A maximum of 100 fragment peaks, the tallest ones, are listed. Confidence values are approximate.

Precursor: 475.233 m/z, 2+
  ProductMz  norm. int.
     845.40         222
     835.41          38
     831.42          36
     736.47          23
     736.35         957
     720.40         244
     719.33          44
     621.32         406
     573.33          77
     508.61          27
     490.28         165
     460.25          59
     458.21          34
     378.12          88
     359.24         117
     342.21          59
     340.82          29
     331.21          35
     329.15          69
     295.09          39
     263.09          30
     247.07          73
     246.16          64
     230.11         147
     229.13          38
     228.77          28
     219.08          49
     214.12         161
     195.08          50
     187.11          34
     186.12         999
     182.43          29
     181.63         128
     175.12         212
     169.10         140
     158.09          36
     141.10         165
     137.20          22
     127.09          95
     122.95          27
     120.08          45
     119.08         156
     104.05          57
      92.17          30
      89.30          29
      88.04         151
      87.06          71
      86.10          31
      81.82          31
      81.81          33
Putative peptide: NVDMMLAR, probability 99%
Mods: none | Elemental formula: C38H68N12O12S2 | Calculated mass: 948.4521 Da | Share of listed intensity explained: 66%
Assigned peaks: 86.10 -> immonium L/I | 87.06 -> a1 | 88.04 -> immonium D | 104.05 -> immonium M | 158.09 -> y1-NH3 | 175.12 -> y1 | 186.12 -> a2 | 214.12 -> b2 | 219.08 -> internal DM-CO | 229.13 -> y2-NH3 | 246.16 -> y2 | 247.07 -> internal DM | 263.09 -> internal MM | 329.15 -> b3 | 342.21 -> y3-NH3 | 359.24 -> y3 | 378.12 -> internal DMM | 490.28 -> y4 | 621.32 -> y5 | 719.33 -> y6-NH3 | 736.35 -> y6 | 835.41 -> y7

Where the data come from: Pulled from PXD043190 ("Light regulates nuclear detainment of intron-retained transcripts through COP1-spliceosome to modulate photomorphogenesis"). Sample: Arabidopsis thaliana. Sample details: genotype: DCS3 overexpression (HA tag); treatment: immunoprecipitation bait DCS3 (HA tag). Protease for the digest: trypsin. Fragmentation by HCD; spectra measured on Orbitrap Fusion.